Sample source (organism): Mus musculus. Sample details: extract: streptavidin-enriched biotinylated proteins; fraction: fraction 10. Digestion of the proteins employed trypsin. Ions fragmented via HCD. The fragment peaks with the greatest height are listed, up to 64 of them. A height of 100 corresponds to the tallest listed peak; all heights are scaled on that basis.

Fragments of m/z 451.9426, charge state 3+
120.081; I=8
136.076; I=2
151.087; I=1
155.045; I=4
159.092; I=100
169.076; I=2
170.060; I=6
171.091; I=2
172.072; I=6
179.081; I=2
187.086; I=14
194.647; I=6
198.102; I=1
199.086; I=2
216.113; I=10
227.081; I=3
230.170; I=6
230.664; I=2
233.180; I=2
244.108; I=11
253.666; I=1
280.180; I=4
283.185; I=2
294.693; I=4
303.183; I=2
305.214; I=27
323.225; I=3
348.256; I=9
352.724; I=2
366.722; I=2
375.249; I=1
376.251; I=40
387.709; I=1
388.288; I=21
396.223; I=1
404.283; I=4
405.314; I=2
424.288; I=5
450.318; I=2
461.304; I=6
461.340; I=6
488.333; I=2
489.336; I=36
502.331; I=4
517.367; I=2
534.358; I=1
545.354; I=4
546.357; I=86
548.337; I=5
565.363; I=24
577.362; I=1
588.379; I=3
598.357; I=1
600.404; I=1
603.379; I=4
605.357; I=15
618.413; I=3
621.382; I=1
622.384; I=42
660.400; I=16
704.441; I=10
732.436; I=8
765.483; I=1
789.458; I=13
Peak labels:
159.092 immonium W
172.072 internal-GN
216.113 internal-GW-CO
244.108 internal-GW
283.185 y2++
303.183 y3-NH3++
305.214 whole tag
348.256 a1+
376.251 b1+
396.223 y4-NH3++
461.340 a2+
489.336 b2+
546.357 b3+
548.337 y2-NH3+
565.363 y2+
605.357 y3-NH3+
622.384 y3+
704.441 a4+
732.436 b4+
789.458 b5+
Peptide: [TMTpro]-AIGWGNK[TMTpro], highly likely
Mods: a TMTpro tag on the N-terminus and a TMTpro tag on K7
Chemical formula: C50[13C]14H102N12[15N]4O15
Calculated mass: 1352.8062 Da
Error: -0.1 ppm
Bond coverage: 5 of 6
Protein's organism: Mus musculus
Precursor neutral mass: 1352.806 Da
Order taken from the database: N6-K7